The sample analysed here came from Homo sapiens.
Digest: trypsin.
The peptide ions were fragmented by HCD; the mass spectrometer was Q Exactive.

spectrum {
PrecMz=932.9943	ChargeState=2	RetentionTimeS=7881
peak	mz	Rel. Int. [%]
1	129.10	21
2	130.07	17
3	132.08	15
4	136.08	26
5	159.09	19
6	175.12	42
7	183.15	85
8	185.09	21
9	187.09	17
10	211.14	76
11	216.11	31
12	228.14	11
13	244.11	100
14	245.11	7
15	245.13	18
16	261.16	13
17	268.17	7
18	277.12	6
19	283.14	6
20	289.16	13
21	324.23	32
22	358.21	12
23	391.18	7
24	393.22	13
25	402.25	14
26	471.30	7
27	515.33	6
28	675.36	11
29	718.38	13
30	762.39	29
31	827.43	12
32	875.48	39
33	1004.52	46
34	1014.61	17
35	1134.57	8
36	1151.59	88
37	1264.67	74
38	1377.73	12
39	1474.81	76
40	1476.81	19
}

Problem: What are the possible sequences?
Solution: GWFPILFELSC[Carbamidomethyl]IINR
Reliability: 99%

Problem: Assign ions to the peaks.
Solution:
- 159.09: W immonium
- 175.12: y(1)
- 183.15: internal PI-CO
- 211.14: internal PI
- 216.11: a(2)
- 228.14: internal IN
- 244.11: b(2)
- 245.13: internal FP
- 261.16: internal LF
- 277.12: internal FE
- 289.16: y(2)
- 324.23: internal PIL
- 358.21: internal FPI
- 391.18: b(3)
- 402.25: y(3)
- 471.30: internal FPIL
- 515.33: y(4)
- 675.36: y(5)
- 762.39: y(6)
- 875.48: y(7)
- 1004.52: y(8)
- 1134.57: y(9)-NH3
- 1151.59: y(9)
- 1264.67: y(10)
- 1474.81: y(12)

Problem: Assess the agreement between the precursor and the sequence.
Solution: The computed m/z is 932.9926; the error is therefore +1.9 ppm.

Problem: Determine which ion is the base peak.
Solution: Peak m/z 244.11 -> b(2): the first 2 residues (GW), charge 1+.

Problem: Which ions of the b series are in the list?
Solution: b2 and b3.

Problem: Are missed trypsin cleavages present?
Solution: Zero.